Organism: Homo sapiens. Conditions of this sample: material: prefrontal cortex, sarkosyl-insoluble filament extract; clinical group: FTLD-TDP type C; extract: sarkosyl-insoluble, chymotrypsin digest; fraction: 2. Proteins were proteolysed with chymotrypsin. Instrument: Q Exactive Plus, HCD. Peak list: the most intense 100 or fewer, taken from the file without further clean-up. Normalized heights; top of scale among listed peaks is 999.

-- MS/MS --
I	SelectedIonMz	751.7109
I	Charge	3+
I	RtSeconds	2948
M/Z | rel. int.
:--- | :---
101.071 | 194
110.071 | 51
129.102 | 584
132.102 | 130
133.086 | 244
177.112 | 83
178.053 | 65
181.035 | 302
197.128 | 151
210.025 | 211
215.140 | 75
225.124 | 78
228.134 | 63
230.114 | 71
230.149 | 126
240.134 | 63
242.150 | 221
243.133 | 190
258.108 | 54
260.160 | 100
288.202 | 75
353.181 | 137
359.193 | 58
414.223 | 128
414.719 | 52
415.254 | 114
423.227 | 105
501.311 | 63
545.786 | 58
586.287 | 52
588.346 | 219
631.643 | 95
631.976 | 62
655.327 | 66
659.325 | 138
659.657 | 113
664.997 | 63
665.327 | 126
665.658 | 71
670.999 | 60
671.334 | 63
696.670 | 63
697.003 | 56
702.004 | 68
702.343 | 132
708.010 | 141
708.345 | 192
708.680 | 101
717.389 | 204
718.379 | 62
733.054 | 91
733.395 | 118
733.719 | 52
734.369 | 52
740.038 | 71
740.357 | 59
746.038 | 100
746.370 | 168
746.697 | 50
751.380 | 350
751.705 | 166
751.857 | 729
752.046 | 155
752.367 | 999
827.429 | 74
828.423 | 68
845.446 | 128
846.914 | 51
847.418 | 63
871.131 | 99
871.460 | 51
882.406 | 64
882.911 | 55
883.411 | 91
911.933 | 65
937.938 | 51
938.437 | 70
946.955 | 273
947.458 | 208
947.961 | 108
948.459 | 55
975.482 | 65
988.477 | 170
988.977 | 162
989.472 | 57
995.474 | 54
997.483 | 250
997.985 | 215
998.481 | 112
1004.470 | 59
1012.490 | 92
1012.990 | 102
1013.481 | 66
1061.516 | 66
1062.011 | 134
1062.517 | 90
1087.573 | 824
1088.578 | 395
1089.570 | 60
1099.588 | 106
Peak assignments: 101.071 = Q immonium, 132.102 = y1, 230.149 = b2, 242.150 = y2-18, 243.133 = y2-17, 260.160 = y2, 359.193 = b3, 545.786 = y9-17^2, 746.038 = parent-17^3, 746.370 = parent-17^3 iso1, 751.705 = parent^3, 752.046 = parent^3 iso1, 846.914 = b14^2, 847.418 = b14^2 iso1, 937.938 = b16-18^2, 938.437 = b16-17^2, 946.955 = b16^2, 947.458 = b16^2 iso1, 947.961 = b16^2 iso2, 948.459 = b16^2 iso3, 988.477 = b17-18^2, 988.977 = b17-18^2 iso1, 989.472 = b17-18^2 iso2, 997.483 = b17^2, 997.985 = b17^2 iso1, 998.481 = b17^2 iso2, 1012.490 = y17^2, 1012.990 = y17^2 iso1, 1061.516 = b18^2, 1062.011 = b18^2 iso1, 1062.517 = b18^2 iso2
Best hit: TKEVQKAMDDKRFDEATQL, firm, 98%
Molecular formula: C95H157N27O34S | Calculated monoisotopic mass: 2252.1107 Da | Share of listed intensity explained: 29% | Bonds covered: 6 of 18 | From protein: ATP-dependent 6-phosphofructokinase, liver type (PFKL, P17858) | Neutral mass: 2252.111 Da | Order taken from the database: T1-K2, V4-D14, E15-A16